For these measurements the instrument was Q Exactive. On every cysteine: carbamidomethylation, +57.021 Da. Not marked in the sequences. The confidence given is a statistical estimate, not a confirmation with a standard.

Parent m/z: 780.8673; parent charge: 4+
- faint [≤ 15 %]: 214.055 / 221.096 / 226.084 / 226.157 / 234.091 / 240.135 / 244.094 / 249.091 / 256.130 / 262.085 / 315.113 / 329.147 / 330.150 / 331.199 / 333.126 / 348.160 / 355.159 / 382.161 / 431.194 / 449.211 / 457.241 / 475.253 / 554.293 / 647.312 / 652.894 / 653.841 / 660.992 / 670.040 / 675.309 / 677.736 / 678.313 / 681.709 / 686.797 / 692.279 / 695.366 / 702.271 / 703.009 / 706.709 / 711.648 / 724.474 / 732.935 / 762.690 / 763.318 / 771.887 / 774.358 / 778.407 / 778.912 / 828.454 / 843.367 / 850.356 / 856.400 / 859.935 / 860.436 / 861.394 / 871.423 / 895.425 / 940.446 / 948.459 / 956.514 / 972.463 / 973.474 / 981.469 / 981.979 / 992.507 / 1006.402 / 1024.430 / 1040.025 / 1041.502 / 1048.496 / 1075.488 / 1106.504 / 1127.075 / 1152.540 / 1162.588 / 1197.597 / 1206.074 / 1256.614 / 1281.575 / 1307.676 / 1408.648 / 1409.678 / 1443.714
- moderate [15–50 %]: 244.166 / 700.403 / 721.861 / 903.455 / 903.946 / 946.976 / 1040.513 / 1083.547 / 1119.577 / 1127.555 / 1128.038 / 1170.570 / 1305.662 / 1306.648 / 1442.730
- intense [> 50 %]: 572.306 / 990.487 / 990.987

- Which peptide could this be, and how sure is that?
    VTM[+15.9949]TCTASSSVSSSYLHWYQQKPGSSPK	99%

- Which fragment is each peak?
  internal TM[+15.9949]-CO (221.10), y2-H2O (226.16), internal TC-CO (234.09), y2 (244.17), internal TM[+15.9949] (249.09), internal TC (262.09), internal CTA-H2O (315.11), internal PGSS (329.15), b3-H2O (330.15), y3 (331.20), internal CTA (333.13), b3 (348.16), b4-H2O (431.19), b4 (449.21), y5-H2O (457.24), y5 (475.25), y6-H2O (554.29), y6 (572.31), b6-H2O (692.28), y7 (700.40), y12++ (721.86), b7-H2O (763.32), y13++ (778.41), y13++ isotope (778.91), y8 (828.45), y14++ (859.94), y14++ isotope (860.44), y15++ (903.46), y15++ isotope (903.95), y16++ (946.98), y9 (956.51), y17-H2O++ (981.47), y17-NH3++ (981.98), y17++ (990.49), y17++ isotope (990.99), b10-H2O (1024.43), y18++ (1040.03), y18++ isotope (1040.51), y19++ (1083.55), y10 (1119.58), y20++ (1127.08), y21++ (1170.57), y22-NH3++ (1197.60), y22++ (1206.07), y23++ (1256.61), y11 (1305.66), y11 isotope (1306.65), y12 (1442.73), y12 isotope (1443.71)

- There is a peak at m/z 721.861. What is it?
  The peak at m/z 721.861 comes from y12++, that is, the last 12 residues (HWYQQKPGSSPK), charge 2+.

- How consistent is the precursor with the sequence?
  We calculate m/z 780.8655, so the error is +2.3 ppm.

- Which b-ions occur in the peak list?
  b3 and b4.

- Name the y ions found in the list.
  y2, y3, y5, y6, y7, y8, y9, y10, y11, y12, y13, y14, y15, y16, y17, y18, y19, y20, y21, y22 and y23.